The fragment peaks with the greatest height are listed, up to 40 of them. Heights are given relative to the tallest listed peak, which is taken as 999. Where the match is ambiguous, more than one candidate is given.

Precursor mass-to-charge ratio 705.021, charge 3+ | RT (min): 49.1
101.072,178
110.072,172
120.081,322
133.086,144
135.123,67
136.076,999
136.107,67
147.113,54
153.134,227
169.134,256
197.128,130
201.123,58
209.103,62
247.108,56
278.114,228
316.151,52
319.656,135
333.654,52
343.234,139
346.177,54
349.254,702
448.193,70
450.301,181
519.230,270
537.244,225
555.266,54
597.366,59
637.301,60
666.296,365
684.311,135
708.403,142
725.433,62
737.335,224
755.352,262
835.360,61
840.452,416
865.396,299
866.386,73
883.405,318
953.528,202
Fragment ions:
- y1, 153.13
- y3, 349.25
- y4, 450.30
- y5, 597.37
- y6, 725.43
- y7, 840.45
- y8, 953.53
- b6, 537.24
- b7, 684.31
- b8, 755.35
- b9, 883.41
- b12²⁺, 637.30
- y1-H2O, 135.12
- y1-NH3, 136.11
- y6-NH3, 708.40
- b5-H2O, 448.19
- b6-H2O, 519.23
- b7-H2O, 666.30
- b7-H2O²⁺, 333.65
- b8-H2O, 737.34
- b9-H2O, 865.40
- b9-NH3, 866.39
- int PV-CO, 169.13
- int PV, 197.13
- int AH, 209.10
- int YN, 278.11
- int FTP, 346.18
- imm Q, 101.07
- imm H, 110.07
- imm F, 120.08
- imm Y, 136.08
Peptide matches:
* EGAAHAFAQYNLDQFTPVK(+6.02): 0.99
Modified residues: a heavy SILAC label on K19 | Chemical formula: C90[13C]6H139N25O29 | Calculated monoisotopic mass: 2112.0372 Da | Backbone bonds with an ion: 11 of 18 | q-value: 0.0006 | Protein's organism: Mus musculus

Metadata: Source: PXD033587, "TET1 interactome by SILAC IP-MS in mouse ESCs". The sample was prepared from Mus musculus. Proteolysis: trypsin. Instrument: LTQ Orbitrap Velos (fragmentation by HCD).